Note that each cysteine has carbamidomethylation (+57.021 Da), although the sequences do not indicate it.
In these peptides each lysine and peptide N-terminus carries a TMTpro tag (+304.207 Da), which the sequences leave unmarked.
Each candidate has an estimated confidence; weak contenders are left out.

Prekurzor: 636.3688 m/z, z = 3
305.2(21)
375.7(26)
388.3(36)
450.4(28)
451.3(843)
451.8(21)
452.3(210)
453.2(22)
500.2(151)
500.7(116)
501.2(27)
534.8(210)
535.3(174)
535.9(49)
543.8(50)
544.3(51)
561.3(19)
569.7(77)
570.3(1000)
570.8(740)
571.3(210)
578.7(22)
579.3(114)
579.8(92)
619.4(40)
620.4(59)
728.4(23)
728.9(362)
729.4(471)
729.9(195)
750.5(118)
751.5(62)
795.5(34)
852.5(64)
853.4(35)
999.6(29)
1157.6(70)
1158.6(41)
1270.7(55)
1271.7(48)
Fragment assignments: {"y_1 +K": 451.3, "y_3 +LW": 750.5, "y_3 2+": 375.7, "b_4": 795.5, "b_5 +G": 852.5, "b_6 +F": 999.6, "b_6 2+": 500.2, "b_7 2+ +S": 543.8, "b_8 +A": 1157.6, "b_8 2+": 579.3, "b_9 +L": 1270.7, "b_10 2+ +W": 729.4, "y_2-H2O": 619.4, "y_2-NH3": 620.4, "b_7-H2O 2+": 534.8, "b_8-H2O 2+": 570.3, "y_3 isotope": 751.5, "b_5 isotope": 853.4, "b_8 isotope": 1158.6, "b_9 isotope": 1271.7}
Sequence: IDVYGFSALWK
Probability: 99%
Formula: C80[13C]14H141N15[15N]4O22 | Calculated monoisotopic mass: 1906.0850 Da | Precursor mass error: -0.2 ppm | Explained intensity: 58% | Cleavages seen: 7 of 10 | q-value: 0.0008 | Protein: Peflin (PEF1, Q9UBV8) | Location: 171-181 | Neutral mass: 1906.085 Da | Residues the ladder does not order: I1-Y4

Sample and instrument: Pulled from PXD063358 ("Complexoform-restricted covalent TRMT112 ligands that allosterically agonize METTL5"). Taxonomy: Homo sapiens. Experimental condition: strain: Ramos; material: cells; extract: streptavidin enrichment of probe-labelled proteins (protein-directed ABPP); method: TMT multiplex, MS3, Orbitrap; multiplexed conditions: DMSO or competitors FWG-1A, FWG-1B, FWG-2A, FWG-2B (50 µM, 3 h) followed by alkyne probes FWG-3A, FWG-3B, FWG-4A, FWG-4B (10 µM, 1 h); fraction: 01. Peptides were generated by digestion with trypsin. Fragmentation technique: CID. Fragment masses are of low resolution, good to about 0.5 m/z.